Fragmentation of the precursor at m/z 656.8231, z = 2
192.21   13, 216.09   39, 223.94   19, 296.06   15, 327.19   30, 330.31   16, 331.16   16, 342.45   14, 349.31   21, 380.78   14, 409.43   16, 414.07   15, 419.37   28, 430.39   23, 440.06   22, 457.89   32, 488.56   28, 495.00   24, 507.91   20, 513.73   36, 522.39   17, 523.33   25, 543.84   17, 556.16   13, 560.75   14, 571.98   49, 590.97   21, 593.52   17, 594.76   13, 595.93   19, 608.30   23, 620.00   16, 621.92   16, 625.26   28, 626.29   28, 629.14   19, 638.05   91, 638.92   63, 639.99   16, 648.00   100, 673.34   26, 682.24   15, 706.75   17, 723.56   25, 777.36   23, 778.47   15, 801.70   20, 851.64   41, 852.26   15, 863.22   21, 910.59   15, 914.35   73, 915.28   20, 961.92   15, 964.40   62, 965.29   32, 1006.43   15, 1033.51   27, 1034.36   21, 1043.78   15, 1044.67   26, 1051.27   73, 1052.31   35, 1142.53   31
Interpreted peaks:
y3-H2O 331.16
y3 349.31
y8++ 457.89
y9++ 522.39
y10++ 571.98
prec-H2O++ 648.00
y7 777.36
y7 isotope 778.47
y8 914.35
y8 isotope 915.28
b9 964.40
b9 isotope 965.29
b10-H2O 1033.51
b10-H2O isotope 1034.36
b10 1051.27
b10 isotope 1052.31
y10 1142.53
Proposed sequence: VAVEHADELSKD
Certainty: confident, 99%
Could also be: nothing close
Monoisotopic mass: 1311.6307 Da
Cleavages seen: 6 of 11
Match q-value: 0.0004
Protein: Transcription antitermination protein NusB (nusB, A0A4P9CCK4)
Organism: Eubacterium maltosivorans
Observed mass: 1311.632 Da
Residues whose order the peaks leave open: V1-A2, A6-L9, K11-D12

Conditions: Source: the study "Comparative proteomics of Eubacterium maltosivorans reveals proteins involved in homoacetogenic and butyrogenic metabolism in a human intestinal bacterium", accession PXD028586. The sample material stems from Eubacterium maltosivorans. Sample conditions: material: cells; time: late exponential phase. Digested with trypsin. The peptide ions were fragmented by CID; the mass spectrometer was LTQ Orbitrap. MS2 resolution: low (0.5 m/z tolerance).